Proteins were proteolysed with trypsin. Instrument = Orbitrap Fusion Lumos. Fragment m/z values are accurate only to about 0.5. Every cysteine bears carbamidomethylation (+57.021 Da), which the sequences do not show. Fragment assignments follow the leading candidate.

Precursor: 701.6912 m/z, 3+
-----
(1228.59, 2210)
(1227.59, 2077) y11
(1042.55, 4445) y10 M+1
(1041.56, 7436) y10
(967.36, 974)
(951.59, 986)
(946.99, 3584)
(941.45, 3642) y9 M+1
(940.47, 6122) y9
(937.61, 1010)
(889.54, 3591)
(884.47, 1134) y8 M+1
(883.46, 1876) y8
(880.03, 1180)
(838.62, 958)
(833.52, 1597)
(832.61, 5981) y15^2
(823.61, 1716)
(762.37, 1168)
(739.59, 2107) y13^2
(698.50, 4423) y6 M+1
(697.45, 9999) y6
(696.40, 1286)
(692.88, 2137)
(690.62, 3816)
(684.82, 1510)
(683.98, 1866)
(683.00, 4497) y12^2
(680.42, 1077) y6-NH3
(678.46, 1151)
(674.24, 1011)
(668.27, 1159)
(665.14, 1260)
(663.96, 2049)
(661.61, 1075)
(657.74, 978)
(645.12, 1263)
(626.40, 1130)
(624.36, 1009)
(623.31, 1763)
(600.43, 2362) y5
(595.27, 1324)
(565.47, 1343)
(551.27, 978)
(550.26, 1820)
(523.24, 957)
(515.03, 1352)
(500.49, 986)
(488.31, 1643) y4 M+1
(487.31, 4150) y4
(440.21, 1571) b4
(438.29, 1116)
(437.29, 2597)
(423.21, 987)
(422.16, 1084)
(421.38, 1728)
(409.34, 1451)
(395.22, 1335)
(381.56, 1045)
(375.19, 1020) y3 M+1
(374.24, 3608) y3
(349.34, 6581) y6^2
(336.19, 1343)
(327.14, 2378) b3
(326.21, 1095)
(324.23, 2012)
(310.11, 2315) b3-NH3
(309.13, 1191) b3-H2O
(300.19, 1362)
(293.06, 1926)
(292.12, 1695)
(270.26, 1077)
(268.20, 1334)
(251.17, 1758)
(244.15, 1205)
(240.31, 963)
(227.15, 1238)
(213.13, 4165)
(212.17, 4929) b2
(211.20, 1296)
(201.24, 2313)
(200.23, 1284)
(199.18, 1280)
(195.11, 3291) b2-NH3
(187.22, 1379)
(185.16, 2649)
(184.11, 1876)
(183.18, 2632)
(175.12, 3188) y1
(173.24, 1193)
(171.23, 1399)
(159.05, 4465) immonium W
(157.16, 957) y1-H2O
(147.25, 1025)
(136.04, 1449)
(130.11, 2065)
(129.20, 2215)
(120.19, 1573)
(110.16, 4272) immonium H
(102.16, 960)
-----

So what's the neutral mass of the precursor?
2102.052 Da, where the mass equals 3 times (m/z − 1.00728).

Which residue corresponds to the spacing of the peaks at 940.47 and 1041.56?
They sit 101.09 apart, and that matches threonine (T) (residue mass 101.05).

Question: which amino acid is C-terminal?
Arginine [R].

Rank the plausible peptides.
NPDIGEIHWTGGEPLLAQR
Estimated probability: 0.99

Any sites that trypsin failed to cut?
There are none.

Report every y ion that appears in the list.
y1, y3, y4, y5, y6, y8, y9, y10, y11, y12, y13 and y15.

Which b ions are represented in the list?
b2, b3 and b4.